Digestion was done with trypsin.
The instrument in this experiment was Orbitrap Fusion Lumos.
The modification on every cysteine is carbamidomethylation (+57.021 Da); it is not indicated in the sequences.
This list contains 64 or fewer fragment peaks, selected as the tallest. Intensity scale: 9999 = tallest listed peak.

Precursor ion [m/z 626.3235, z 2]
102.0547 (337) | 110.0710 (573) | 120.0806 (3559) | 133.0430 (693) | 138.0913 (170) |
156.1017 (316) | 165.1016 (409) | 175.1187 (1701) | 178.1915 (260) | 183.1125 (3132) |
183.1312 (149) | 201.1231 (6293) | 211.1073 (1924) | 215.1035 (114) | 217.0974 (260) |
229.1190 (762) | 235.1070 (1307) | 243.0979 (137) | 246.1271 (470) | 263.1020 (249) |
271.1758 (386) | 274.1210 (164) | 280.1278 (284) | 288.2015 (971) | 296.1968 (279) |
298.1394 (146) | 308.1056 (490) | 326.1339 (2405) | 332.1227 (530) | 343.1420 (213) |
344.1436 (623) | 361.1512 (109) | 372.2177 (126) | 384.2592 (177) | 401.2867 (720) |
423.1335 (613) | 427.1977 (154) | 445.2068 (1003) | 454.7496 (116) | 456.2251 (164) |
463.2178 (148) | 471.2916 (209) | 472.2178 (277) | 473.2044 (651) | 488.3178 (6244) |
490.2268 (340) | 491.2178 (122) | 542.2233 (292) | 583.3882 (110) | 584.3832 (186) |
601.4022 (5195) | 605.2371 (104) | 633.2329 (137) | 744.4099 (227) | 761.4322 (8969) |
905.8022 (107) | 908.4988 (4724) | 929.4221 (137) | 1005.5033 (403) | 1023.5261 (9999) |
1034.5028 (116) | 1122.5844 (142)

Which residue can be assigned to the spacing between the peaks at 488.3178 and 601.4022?
It works out to 113.0844, which fits leucine or isoleucine (L/I) (residue mass 113.0841).

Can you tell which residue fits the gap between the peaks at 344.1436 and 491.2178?
The residue mass of phenylalanine (F) is 147.0684, which matches the gap of 147.0742.

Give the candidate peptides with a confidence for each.
* EVDFCISLLR - 0.99

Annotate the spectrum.
y_1 = 175.12, y_2 = 288.20, y_3 = 401.29, y_4 = 488.32, y_5 = 601.40, y_6 = 761.43, y_7 = 908.50, y_7++ = 454.75, y_8 = 1023.53, y_9 = 1122.58, b_2 = 229.12, b_3 = 344.14, b_4 = 491.22, y_2-NH3 = 271.18, y_3-NH3 = 384.26, y_4-NH3 = 471.29, y_5-H2O = 583.39, y_6-NH3 = 744.41, y_6-H2O++ = 372.22, b_2-H2O = 211.11, b_3-H2O = 326.13, b_4-H2O = 473.20, b_5-H2O = 633.23, a_1 = 102.05, a_2 = 201.12, a_4 = 463.22, internal VD = 215.10, internal DF-CO = 235.11, internal CI-CO = 246.13, internal DF = 263.10, internal CI = 274.12, internal FC = 308.11, internal CIS-H2O = 343.14, internal CIS = 361.15, internal DFC = 423.13, immonium F = 120.08, immonium C(cam) = 133.04

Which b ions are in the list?
b2, b3 and b4.

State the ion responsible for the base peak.
Assignment for m/z 1023.5261: y_8, i.e. the last 8 residues (DFCISLLR), charge 1+.